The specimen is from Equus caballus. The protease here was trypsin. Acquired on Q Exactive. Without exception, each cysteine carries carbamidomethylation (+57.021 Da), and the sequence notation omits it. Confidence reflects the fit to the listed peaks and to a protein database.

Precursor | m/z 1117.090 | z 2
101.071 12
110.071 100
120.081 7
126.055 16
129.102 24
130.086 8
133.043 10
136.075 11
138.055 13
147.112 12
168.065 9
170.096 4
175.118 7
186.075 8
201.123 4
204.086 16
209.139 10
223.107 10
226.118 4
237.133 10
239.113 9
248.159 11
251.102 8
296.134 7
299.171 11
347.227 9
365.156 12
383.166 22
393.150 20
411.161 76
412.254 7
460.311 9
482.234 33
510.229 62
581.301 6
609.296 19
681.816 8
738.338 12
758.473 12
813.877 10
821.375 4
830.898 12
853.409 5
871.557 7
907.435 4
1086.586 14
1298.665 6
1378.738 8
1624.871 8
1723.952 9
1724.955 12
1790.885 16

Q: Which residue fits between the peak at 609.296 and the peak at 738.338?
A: The difference is 129.042, which corresponds to glutamate (E), residue mass 129.043.

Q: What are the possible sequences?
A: {"DGTHVVETVDATHIGQLIVTK": "confident"}

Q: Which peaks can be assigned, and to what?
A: 101.071 (imm. Q), 110.071 (imm. H), 129.102 (y1-H2O), 130.086 (y1-NH3), 147.112 (y1), 201.123 (int TV), 209.139 (int HV-CO), 237.133 (int HV), 239.113 (int TH), 248.159 (y2), 296.134 (int GTH), 299.171 (int IGQ), 347.227 (y3), 383.166 (a4), 393.150 (b4-H2O), 411.161 (b4), 412.254 (int IGQL), 460.311 (y4), 482.234 (a5), 510.229 (b5), 581.301 (a6), 609.296 (b6), 681.816 (b13++), 738.338 (b7), 758.473 (y7), 821.375 (b8-H2O), 830.898 (b16++), 871.557 (y8), 1624.871 (y15), 1723.952 (y16), 1724.955 (y16 13C)

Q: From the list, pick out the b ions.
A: b4, b5, b6, b7, b13 and b16.

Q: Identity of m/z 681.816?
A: mz=681.816; ion=b13++; description=the first 13 residues (DGTHVVETVDATH), charge 2+